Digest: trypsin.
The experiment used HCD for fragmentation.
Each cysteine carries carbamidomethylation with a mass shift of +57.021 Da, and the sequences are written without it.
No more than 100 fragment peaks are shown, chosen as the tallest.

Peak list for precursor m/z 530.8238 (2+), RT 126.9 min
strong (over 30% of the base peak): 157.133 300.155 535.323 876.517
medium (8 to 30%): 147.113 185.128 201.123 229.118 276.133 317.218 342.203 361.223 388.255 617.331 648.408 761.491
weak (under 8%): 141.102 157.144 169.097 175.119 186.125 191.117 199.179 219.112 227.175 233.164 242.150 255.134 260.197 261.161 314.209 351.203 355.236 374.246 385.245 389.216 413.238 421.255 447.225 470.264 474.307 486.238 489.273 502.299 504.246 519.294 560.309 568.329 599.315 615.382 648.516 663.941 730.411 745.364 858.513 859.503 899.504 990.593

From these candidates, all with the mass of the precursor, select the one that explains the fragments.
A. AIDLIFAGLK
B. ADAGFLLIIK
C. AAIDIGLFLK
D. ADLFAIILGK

Pick A, AIDLIFAGLK. Matched b and y ions stand at 11 for A, 2 for B, 2 for C and 5 for D.

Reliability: firm
Identified fragments: 147.113 is y1 +K, 260.197 is y2 +L, 317.218 is y3 +G, 388.255 is y4 +A, 535.323 is y5 +F, 648.408 is y6 +I, 761.491 is y7 +L, 876.517 is y8 +D, 185.128 is b2 +AI, 300.155 is b3 +D, 413.238 is b4 +L, 858.513 is y8-H2O, 157.133 is a2, 385.245 is a4, 191.117 is internal-FA-CO, 199.179 is internal-LI-CO, 201.123 is internal-ID-CO, 219.112 is internal-FA, 227.175 is internal-LI, 229.118 is internal-ID, 233.164 is internal-IF-CO, 242.150 is internal-AGL, 261.161 is internal-IF, 276.133 is internal-FAG, 342.203 is internal-IDL, 374.246 is internal-LIF, 389.216 is internal-IFAG, 489.273 is internal-DLIF